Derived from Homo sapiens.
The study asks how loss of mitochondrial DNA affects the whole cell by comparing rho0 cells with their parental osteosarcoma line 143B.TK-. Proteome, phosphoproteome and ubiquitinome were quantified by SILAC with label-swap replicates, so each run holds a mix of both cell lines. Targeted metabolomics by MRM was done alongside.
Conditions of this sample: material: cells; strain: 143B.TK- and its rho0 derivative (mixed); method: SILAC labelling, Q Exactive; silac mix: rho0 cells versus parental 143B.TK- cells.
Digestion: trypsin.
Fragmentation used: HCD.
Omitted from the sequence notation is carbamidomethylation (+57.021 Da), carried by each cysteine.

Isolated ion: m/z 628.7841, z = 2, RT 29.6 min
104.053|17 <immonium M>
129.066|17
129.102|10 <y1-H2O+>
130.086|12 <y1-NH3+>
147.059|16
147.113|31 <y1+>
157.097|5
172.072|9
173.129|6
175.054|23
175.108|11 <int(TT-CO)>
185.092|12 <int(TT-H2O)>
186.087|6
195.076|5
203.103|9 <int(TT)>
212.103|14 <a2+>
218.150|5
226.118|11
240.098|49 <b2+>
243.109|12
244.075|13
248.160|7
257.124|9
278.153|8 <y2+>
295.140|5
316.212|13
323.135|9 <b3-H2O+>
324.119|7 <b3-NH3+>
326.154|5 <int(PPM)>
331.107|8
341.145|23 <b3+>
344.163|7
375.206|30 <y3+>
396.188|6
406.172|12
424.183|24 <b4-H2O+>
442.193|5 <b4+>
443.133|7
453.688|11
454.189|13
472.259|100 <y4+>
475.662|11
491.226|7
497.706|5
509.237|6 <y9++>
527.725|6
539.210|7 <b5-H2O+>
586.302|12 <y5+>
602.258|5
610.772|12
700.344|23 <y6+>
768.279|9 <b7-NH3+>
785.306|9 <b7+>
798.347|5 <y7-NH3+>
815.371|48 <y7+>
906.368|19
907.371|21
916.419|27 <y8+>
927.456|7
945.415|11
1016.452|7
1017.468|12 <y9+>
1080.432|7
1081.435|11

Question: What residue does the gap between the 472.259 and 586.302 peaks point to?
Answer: Observed difference: 114.043. Matching residue: asparagine (N). Residue mass: 114.043.

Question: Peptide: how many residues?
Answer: 11 residues in total.

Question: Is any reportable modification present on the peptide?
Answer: Reportable modification: yes; cyclisation to pyroglutamate on the N-terminus.

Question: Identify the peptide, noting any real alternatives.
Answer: [-17.0265]-QQTTDNNPPMK (99%)

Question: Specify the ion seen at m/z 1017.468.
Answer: The ion at m/z 1017.468 is y9+, corresponding to the last 9 residues (TTDNNPPMK), charge 1+.